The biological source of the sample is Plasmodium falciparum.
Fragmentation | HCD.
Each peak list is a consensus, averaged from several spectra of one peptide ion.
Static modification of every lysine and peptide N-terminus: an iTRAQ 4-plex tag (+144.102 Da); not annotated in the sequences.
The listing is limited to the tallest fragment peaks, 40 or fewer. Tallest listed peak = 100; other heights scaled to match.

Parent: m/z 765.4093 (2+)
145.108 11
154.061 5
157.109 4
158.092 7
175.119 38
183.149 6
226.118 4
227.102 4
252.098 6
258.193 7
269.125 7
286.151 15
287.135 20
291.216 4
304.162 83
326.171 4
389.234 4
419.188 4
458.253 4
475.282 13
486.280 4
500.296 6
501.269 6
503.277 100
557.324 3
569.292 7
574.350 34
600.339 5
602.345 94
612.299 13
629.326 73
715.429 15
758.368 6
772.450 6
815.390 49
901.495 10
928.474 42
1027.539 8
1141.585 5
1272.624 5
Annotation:
175.119 → y1
304.162 → y2
419.188 → y3
629.326 → y5
758.368 → y6
815.390 → y7
928.474 → y8
1027.539 → y9
1141.585 → y10
1272.624 → y11
258.193 → b1
389.234 → b2
503.277 → b3
602.345 → b4
715.429 → b5
772.450 → b6
901.495 → b7
157.109 → y1-18
158.092 → y1-17
286.151 → y2-18
287.135 → y2-17
612.299 → y5-17
475.282 → a3
574.350 → a4
227.102 → int(EP)
326.171 → int(PID)
145.108 → whole tag
Peptide call: IMNVIGEPIDER
Confidence: 0.99
Modified residues: only the fixed ones
Molecular formula: C63[13C]3H112N17[15N]O21S
Theoretical neutral mass: 1528.8041 Da
Cleavages seen: 10 of 11
Order taken from the database: P8-I9